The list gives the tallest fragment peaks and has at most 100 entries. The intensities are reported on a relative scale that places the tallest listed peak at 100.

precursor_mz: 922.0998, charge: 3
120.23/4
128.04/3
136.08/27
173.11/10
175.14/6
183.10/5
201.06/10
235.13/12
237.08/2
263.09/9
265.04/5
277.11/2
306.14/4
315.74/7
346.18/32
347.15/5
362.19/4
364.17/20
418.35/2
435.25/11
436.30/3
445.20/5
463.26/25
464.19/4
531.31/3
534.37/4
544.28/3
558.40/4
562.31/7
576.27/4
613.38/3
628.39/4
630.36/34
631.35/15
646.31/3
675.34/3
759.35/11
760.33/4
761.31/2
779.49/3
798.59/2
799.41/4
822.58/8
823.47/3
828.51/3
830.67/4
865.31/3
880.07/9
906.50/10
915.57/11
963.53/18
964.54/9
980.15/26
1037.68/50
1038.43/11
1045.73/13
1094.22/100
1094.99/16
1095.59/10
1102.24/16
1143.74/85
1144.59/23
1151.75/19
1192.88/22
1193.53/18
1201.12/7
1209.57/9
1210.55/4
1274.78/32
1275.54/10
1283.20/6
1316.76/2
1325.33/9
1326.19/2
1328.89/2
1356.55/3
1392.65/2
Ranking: {"VTYVVLDEADRM[Oxidation]FDMGFEPQVMR": 0.98}
Mods: oxidation on M12; Monoisotopic mass: 2763.2706 Da; Matched intensity: 38%; Cleavages seen: 14 of 22; From protein: Probable ATP-dependent RNA helicase DDX46 (Ddx46, Q569Z5); Location: 523-545; Species: Mus musculus
Ions assigned:
136.08  immonium Y
173.11  a2
175.14  y1
183.10  b2-H2O
201.06  b2
306.14  y2
315.74  y5^2+
346.18  b3-H2O
364.17  b3
435.25  a4
445.20  b4-H2O
463.26  b4
464.19  b4 isotope
534.37  a5
544.28  b5-H2O
562.31  b5
613.38  y5-NH3
630.36  y5
675.34  b6
759.35  y6
760.33  y6 isotope
830.67  y13^2+
906.50  y7
963.53  y8
964.54  y8 isotope
1045.73  y17^2+
1102.24  y18^2+
1151.75  y19^2+
1201.12  y20^2+
1209.57  y10
1210.55  y10 isotope
1356.55  y11

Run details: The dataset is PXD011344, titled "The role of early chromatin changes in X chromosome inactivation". The sample was prepared from Mus musculus. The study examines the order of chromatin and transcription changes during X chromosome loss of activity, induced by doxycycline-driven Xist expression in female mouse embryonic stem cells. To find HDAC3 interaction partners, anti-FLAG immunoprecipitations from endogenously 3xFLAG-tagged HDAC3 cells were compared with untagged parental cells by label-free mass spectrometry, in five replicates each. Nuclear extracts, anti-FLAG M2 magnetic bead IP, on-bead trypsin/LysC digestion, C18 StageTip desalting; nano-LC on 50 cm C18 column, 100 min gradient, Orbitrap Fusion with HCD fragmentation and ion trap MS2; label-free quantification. Recorded for this sample: strain: TX1072 female embryonic stem cell line or derived clone; material: embryonic stem cell nuclear extract; extract: anti-FLAG immunoprecipitation, on-bead digest. Proteolysis: trypsin. The measurements used Orbitrap Fusion as the mass spectrometer and HCD for fragmentation. Expect fragment mass errors of up to 0.5 m/z.